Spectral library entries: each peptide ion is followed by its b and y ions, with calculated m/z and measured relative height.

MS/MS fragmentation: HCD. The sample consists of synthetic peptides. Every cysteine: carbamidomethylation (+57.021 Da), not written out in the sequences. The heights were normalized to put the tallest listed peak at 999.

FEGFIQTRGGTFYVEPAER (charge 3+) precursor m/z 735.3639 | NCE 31
175.119 110 y1
236.629 40 y4 2+
277.118 380 b2
304.162 10 y2
334.140 240 b3
375.199 20 y3
472.251 460 y4
481.208 50 b4
594.292 20 b5
601.294 200 y5
671.333 30 b12 2+
691.347 40 y12 2+
700.362 200 y6
741.870 130 y13 2+
805.900 310 y14 2+
862.442 400 y15 2+
863.426 340 y7
935.976 120 y16 2+
964.487 999 y17 2+
1010.494 50 y8
1029.008 160 y18 2+
1111.542 10 y9
1194.590 30 b11
1225.585 30 y11
1341.659 30 b12

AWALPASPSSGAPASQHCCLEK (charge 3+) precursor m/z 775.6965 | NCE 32
147.113 50 y1
258.124 849 b2
276.155 30 y2
329.161 999 b3
389.239 20 y3
442.245 50 b4
531.229 20 y8 2+
549.270 50 y4
615.274 100 y10 2+
650.792 20 y11 2+
679.303 30 y12 2+
709.301 90 y5
722.819 50 y13 2+
766.335 50 y14 2+
814.861 350 y15 2+
846.360 100 y6
858.377 160 y16 2+
893.896 40 y17 2+
942.422 380 y18 2+
974.418 30 y7
998.964 30 y19 2+
1061.450 70 y8
1132.487 30 y9
1229.540 410 y10
1300.577 40 y11
1357.599 70 y12
1444.631 40 y13
1531.663 30 y14
1628.716 70 y15
1715.748 10 y16

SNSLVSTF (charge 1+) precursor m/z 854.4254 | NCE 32
166.086 79 y1
202.082 449 b2
267.134 157 y2
289.114 999 b3
402.198 595 b4
501.267 168 b5

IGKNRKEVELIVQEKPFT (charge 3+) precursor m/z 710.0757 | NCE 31
120.066 127 y1
267.134 54 y2
364.187 436 y3
375.195 18 y6 2+
413.748 91 b7 2+
424.729 54 y7 2+
463.283 91 b8 2+
492.282 109 y4
527.804 454 b9 2+
584.346 999 b10 2+
621.324 127 y5
640.888 854 b11 2+
690.422 400 b12 2+
749.383 218 y6
754.451 145 b13 2+
818.973 164 b14 2+
826.489 54 b7
848.451 400 y7
883.020 127 b15 2+
925.558 54 b8
961.535 145 y8
1005.081 36 b17 2+
1054.600 91 b9
1074.619 36 y9
1167.684 73 b10
1280.769 73 b11
1379.837 54 b12

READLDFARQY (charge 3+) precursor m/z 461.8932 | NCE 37
182.081 50 y1
286.151 60 b2
310.140 20 y2
357.188 80 b3
466.241 130 y3
472.215 999 b4
537.278 370 y4
537.770 40 b9 2+
585.299 150 b5
684.346 240 y5
700.326 330 b6
799.373 80 y6
847.394 10 b7